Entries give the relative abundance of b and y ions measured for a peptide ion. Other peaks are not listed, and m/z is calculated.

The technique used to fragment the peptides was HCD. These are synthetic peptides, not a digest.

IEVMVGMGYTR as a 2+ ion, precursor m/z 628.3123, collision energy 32
1. x = 684.313; intensity = 100; annotation = y6
2. x = 243.134; intensity = 96; annotation = b2
3. x = 914.422; intensity = 69; annotation = y8
4. x = 1013.491; intensity = 69; annotation = y9
5. x = 783.382; intensity = 67; annotation = y7
6. x = 342.202; intensity = 43; annotation = b3
7. x = 496.251; intensity = 14; annotation = y4
8. x = 1142.533; intensity = 14; annotation = y10
9. x = 473.243; intensity = 10; annotation = b4
10. x = 627.292; intensity = 10; annotation = y5
11. x = 175.119; intensity = 6; annotation = y1
12. x = 276.167; intensity = 2; annotation = y2
13. x = 439.230; intensity = 2; annotation = y3
14. x = 392.195; intensity = 1; annotation = y7^2

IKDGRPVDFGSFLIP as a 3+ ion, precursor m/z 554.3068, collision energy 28
1. x = 716.883; intensity = 100; annotation = b13^2
2. x = 116.071; intensity = 68; annotation = y1
3. x = 660.341; intensity = 51; annotation = b12^2
4. x = 773.425; intensity = 39; annotation = b14^2
5. x = 586.807; intensity = 8; annotation = b11^2
6. x = 774.414; intensity = 8; annotation = y14^2
7. x = 229.155; intensity = 6; annotation = y2
8. x = 1319.674; intensity = 3; annotation = b12
9. x = 1432.758; intensity = 3; annotation = b13
10. x = 881.484; intensity = 2; annotation = b8
11. x = 357.213; intensity = 1; annotation = b3

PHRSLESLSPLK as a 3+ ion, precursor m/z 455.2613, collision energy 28
1. x = 633.862; intensity = 100; annotation = y11^2
2. x = 504.267; intensity = 59; annotation = b9^2
3. x = 147.113; intensity = 38; annotation = y1
4. x = 360.693; intensity = 22; annotation = b6^2
5. x = 552.793; intensity = 22; annotation = b10^2
6. x = 565.332; intensity = 22; annotation = y10^2
7. x = 357.250; intensity = 19; annotation = y3
8. x = 444.282; intensity = 16; annotation = y4
9. x = 460.751; intensity = 16; annotation = b8^2
10. x = 644.398; intensity = 16; annotation = y6
11. x = 404.209; intensity = 12; annotation = b7^2
12. x = 296.172; intensity = 9; annotation = b5^2
13. x = 609.336; intensity = 9; annotation = b11^2
14. x = 1007.527; intensity = 9; annotation = b9
15. x = 235.119; intensity = 6; annotation = b2
16. x = 260.197; intensity = 6; annotation = y2
17. x = 557.366; intensity = 6; annotation = y5
18. x = 720.379; intensity = 6; annotation = b6
19. x = 773.440; intensity = 6; annotation = y7
20. x = 239.630; intensity = 3; annotation = b4^2
21. x = 591.336; intensity = 3; annotation = b5
22. x = 807.411; intensity = 3; annotation = b7
23. x = 920.495; intensity = 3; annotation = b8

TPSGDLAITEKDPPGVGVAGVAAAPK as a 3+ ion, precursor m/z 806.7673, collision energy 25
1. x = 595.848; intensity = 100; annotation = y14^2
2. x = 840.494; intensity = 25; annotation = y10
3. x = 1228.606; intensity = 25; annotation = b12
4. x = 832.454; intensity = 21; annotation = y18^2
5. x = 789.904; intensity = 19; annotation = b16^2
6. x = 888.996; intensity = 19; annotation = y19^2
7. x = 924.515; intensity = 18; annotation = y20^2
8. x = 614.806; intensity = 17; annotation = b12^2
9. x = 1190.689; intensity = 17; annotation = y14
10. x = 244.166; intensity = 15; annotation = y2
11. x = 684.404; intensity = 15; annotation = y8
12. x = 755.393; intensity = 15; annotation = b8
13. x = 1093.636; intensity = 13; annotation = y13
14. x = 642.309; intensity = 11; annotation = b7
15. x = 1110.597; intensity = 11; annotation = y24^2
16. x = 613.367; intensity = 10; annotation = y7
17. x = 663.333; intensity = 10; annotation = b13^2
18. x = 571.272; intensity = 9; annotation = b6
19. x = 458.188; intensity = 8; annotation = b5
20. x = 867.949; intensity = 8; annotation = b18^2
21. x = 199.108; intensity = 7; annotation = b2
22. x = 781.930; intensity = 7; annotation = y17^2
23. x = 981.057; intensity = 7; annotation = y21^2
24. x = 1067.081; intensity = 7; annotation = y23^2
25. x = 547.322; intensity = 6; annotation = y13^2
26. x = 717.409; intensity = 5; annotation = y16^2
27. x = 818.415; intensity = 5; annotation = b17^2
28. x = 903.468; intensity = 5; annotation = b19^2
29. x = 996.584; intensity = 5; annotation = y12
30. x = 653.362; intensity = 4; annotation = y15^2
31. x = 783.472; intensity = 4; annotation = y9
32. x = 939.562; intensity = 4; annotation = y11
33. x = 1038.570; intensity = 4; annotation = y22^2
34. x = 1305.716; intensity = 4; annotation = y15
35. x = 315.203; intensity = 3; annotation = y3
36. x = 711.859; intensity = 3; annotation = b14^2
37. x = 740.370; intensity = 3; annotation = b15^2
38. x = 856.441; intensity = 3; annotation = b9
39. x = 985.484; intensity = 3; annotation = b10
40. x = 1052.550; intensity = 3; annotation = b23^2
41. x = 1088.068; intensity = 3; annotation = b24^2
42. x = 1113.579; intensity = 3; annotation = b11
43. x = 286.140; intensity = 2; annotation = b3
44. x = 343.161; intensity = 2; annotation = b4
45. x = 386.240; intensity = 2; annotation = y4
46. x = 457.277; intensity = 2; annotation = y5
47. x = 557.293; intensity = 2; annotation = b11^2
48. x = 931.978; intensity = 2; annotation = b20^2
49. x = 1017.031; intensity = 2; annotation = b22^2
50. x = 1325.658; intensity = 1; annotation = b13

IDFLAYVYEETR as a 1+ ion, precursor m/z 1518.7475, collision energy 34
1. x = 1290.636; intensity = 100; annotation = y10
2. x = 276.167; intensity = 44; annotation = y2
3. x = 376.187; intensity = 32; annotation = b3
4. x = 175.119; intensity = 27; annotation = y1
5. x = 560.308; intensity = 21; annotation = b5
6. x = 405.209; intensity = 18; annotation = y3
7. x = 723.371; intensity = 18; annotation = b6
8. x = 489.271; intensity = 10; annotation = b4
9. x = 697.315; intensity = 9; annotation = y5
10. x = 822.440; intensity = 7; annotation = b7
11. x = 534.252; intensity = 6; annotation = y4
12. x = 959.447; intensity = 6; annotation = y7
13. x = 229.118; intensity = 5; annotation = b2
14. x = 796.384; intensity = 5; annotation = y6
15. x = 1030.484; intensity = 5; annotation = y8
16. x = 1143.568; intensity = 4; annotation = y9
17. x = 985.503; intensity = 2; annotation = b8
18. x = 1405.663; intensity = 2; annotation = y11
19. x = 1114.546; intensity = 1; annotation = b9
20. x = 1243.588; intensity = 1; annotation = b10